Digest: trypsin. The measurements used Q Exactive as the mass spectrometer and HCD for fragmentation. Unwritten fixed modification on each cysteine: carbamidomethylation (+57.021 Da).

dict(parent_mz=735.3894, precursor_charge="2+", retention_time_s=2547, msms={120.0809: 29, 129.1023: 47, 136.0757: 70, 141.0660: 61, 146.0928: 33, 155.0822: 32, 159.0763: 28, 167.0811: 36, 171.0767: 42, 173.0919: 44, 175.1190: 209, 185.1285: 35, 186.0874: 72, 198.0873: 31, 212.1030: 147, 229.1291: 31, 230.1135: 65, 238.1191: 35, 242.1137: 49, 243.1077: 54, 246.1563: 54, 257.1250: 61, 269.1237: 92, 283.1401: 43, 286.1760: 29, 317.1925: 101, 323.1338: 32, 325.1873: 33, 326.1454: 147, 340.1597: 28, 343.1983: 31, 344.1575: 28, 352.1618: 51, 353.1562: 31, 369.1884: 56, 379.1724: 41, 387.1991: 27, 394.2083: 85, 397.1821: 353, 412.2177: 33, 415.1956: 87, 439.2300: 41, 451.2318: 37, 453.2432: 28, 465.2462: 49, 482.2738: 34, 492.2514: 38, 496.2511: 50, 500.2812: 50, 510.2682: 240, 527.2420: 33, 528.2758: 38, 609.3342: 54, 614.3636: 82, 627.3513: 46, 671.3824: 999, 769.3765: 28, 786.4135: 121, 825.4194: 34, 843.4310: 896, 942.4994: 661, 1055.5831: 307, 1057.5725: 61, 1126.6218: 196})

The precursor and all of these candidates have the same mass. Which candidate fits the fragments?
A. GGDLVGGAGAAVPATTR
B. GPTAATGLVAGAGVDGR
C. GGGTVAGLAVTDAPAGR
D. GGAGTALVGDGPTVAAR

D. Matched b and y ions stand at 1 for A, 2 for B, 2 for C and 16 for D.

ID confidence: 0.99
Fragment matches: 141.0660 -> GT-18 internal; 155.0822 -> GP internal; 159.0763 -> GT internal; 173.0919 -> TA internal; 175.1190 -> y(1); 185.1285 -> AL internal; 186.0874 -> b(3); 212.1030 -> AGT-18 internal; 229.1291 -> y(2)-17; 230.1135 -> AGT internal; 243.1077 -> b(4); 246.1563 -> y(2); 286.1760 -> TAL internal; 317.1925 -> y(3); 326.1454 -> b(5)-18; 343.1983 -> GTAL internal; 344.1575 -> b(5); 387.1991 -> a(6); 397.1821 -> b(6)-18; 415.1956 -> b(6); 500.2812 -> y(5)-17; 510.2682 -> b(7)-18; 528.2758 -> b(7); 609.3342 -> b(8)-18; 614.3636 -> y(6); 627.3513 -> b(8); 671.3824 -> y(7); 769.3765 -> y(8)-17; 786.4135 -> y(8); 825.4194 -> y(9)-18; 843.4310 -> y(9); 942.4994 -> y(10); 1055.5831 -> y(11); 1126.6218 -> y(12)